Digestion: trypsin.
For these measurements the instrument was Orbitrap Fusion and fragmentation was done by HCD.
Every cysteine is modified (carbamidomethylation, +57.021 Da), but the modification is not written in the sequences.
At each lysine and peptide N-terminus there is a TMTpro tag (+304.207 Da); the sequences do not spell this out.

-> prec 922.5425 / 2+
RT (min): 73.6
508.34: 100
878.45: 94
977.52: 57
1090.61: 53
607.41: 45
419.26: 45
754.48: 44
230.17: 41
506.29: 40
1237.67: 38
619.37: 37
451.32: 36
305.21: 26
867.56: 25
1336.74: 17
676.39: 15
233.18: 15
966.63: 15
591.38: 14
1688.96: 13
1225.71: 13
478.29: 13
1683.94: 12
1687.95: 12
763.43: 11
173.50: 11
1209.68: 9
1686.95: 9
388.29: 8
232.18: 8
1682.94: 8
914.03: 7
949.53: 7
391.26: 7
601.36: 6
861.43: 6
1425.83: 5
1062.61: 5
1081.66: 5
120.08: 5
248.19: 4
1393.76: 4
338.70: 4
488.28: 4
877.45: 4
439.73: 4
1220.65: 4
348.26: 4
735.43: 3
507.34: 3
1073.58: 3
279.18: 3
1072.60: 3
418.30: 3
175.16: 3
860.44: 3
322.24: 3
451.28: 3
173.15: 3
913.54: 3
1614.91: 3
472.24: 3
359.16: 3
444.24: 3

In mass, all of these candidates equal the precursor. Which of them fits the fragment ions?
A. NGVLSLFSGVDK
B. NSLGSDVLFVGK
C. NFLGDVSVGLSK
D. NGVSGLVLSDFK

The answer is NSLGSDVLFVGK, option B. Looking at matched b and y ions, we get 4 for A, 20 for B, 4 for C and 5 for D.

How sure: 0.99
What each peak is: 120.08 [imm F], 305.21 [tag ion], 359.16 [GSDV internal], 391.26 [a1], 419.26 [b1], 451.32 [y1], 478.29 [a2], 488.28 [b2-H2O], 506.29 [b2], 508.34 [y2], 591.38 [a3], 601.36 [b3-H2O], 607.41 [y3], 619.37 [b3], 676.39 [b4], 735.43 [a5], 754.48 [y4], 763.43 [b5], 860.44 [b6-H2O], 861.43 [b6-NH3], 867.56 [y5], 878.45 [b6], 913.54 [parent-H2O 2+], 914.03 [parent-NH3 2+], 949.53 [a7], 966.63 [y6], 977.52 [b7], 1062.61 [a8], 1072.60 [b8-H2O], 1073.58 [b8-NH3], 1081.66 [y7], 1090.61 [b8], 1209.68 [a9], 1220.65 [b9-NH3], 1225.71 [y9], 1237.67 [b9], 1336.74 [b10], 1393.76 [b11], 1425.83 [y11]